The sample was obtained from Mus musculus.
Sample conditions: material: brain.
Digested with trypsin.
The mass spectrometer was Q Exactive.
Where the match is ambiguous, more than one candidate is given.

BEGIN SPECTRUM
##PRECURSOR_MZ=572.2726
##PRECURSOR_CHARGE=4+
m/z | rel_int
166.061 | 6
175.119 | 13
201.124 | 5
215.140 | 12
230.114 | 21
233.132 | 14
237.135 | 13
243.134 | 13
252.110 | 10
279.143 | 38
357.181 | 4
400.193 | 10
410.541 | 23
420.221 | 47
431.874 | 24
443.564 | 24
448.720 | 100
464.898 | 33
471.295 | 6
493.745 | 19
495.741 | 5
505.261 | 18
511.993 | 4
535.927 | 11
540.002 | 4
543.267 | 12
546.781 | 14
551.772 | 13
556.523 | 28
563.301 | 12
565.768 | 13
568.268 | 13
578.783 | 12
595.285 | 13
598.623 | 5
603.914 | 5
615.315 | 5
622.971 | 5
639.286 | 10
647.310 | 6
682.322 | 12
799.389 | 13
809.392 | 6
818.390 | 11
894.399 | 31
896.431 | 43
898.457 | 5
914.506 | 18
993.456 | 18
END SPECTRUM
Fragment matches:
y1 175.119
a2 215.140
internal VH 237.135
b2 243.134
internal NH 252.110
y5++ 279.143
b3 357.181
y9++ 400.193
y4 420.221
y13+++ 431.874
y10++ 448.720
y14+++ 464.898
y11++ 505.261
y12-CH4SO++ 546.781
b10++ 565.768
y12++ 578.783
b5 595.285
y13-CH4SO++ 615.315
b11++ 639.286
y13++ 647.310
b6 682.322
y9 799.389
b8 894.399
y10 896.431
b9 993.456
Leading candidate: LENHTSPDVHM(ox)LPGGGAHGSTR
Estimated confidence: 99%
Elemental formula: C94H148N32O33S; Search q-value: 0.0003; Species: Mus musculus; Precursor neutral mass: 2285.061 Da; Order not fixed by the main ion series: L1-E2, H4-T5, P7-D8, G14-A17, G19-T21